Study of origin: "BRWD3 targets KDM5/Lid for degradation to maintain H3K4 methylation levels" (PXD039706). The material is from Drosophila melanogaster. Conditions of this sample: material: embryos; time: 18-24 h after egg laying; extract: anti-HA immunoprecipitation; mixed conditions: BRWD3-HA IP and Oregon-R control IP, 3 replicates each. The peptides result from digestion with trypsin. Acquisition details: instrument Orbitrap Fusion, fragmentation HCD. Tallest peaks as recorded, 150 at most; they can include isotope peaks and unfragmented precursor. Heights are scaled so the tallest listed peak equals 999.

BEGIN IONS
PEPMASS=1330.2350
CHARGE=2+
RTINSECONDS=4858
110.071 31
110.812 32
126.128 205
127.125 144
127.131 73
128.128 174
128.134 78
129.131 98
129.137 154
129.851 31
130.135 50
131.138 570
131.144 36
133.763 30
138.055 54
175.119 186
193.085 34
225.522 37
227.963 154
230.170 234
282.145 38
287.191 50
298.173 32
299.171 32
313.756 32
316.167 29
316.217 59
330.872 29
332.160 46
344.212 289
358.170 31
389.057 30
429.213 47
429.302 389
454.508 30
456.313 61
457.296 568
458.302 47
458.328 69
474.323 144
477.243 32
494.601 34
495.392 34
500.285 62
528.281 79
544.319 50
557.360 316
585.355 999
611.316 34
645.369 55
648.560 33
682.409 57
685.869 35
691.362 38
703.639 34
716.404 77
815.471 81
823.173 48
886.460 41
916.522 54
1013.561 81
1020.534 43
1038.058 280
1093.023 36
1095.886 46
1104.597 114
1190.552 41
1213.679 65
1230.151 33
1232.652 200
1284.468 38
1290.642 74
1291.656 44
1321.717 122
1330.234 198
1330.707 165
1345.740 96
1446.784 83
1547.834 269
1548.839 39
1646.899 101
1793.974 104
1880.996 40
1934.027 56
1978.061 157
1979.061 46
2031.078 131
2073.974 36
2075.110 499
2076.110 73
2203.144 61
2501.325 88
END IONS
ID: (tmt)-GGIQPPSFVTTIQSTTVATGQLAR, probability 0.99
Mods: a TMT 6/10/11-plex tag on the N-terminus
Elemental formula: C114[13C]4H196N31[15N]O37
Precursor error: +0.4 ppm
Matched intensity: 78%
Ions assigned: 126.128: reporter ion | 127.125: reporter ion | 127.131: reporter ion | 128.128: reporter ion | 128.134: reporter ion | 129.131: reporter ion | 129.137: reporter ion | 130.135: reporter ion | 131.138: reporter ion | 131.144: reporter ion | 175.119: y1 | 230.170: cleaved tag | 282.145: int(PPS) | 287.191: b1 | 299.171: int(GIQ) | 316.217: a2 | 332.160: int(PSF) | 344.212: b2 | 358.170: int(ATGQ) | 429.213: int(PPSF) | 429.302: a3 | 457.296: b3 | 458.302: b3+i | 528.281: int(PPSFV) | 544.319: y5 | 557.360: a4 | 585.355: b4 | 645.369: y6 | 682.409: b5 | 716.404: y7 | 815.471: y8 | 916.522: y9 | 1013.561: b8 | 1038.058: y20²⁺ | 1104.597: y11 | 1213.679: b10 | 1232.652: y12 | 1321.717: precursor-NH3²⁺ | 1330.234: precursor²⁺ | 1345.740: y13 | 1446.784: y14 | 1547.834: y15 | 1548.839: y15+i | 1646.899: y16 | 1793.974: y17 | 1880.996: y18 | 1978.061: y19 | 1979.061: y19+i | 2075.110: y20 | 2076.110: y20+i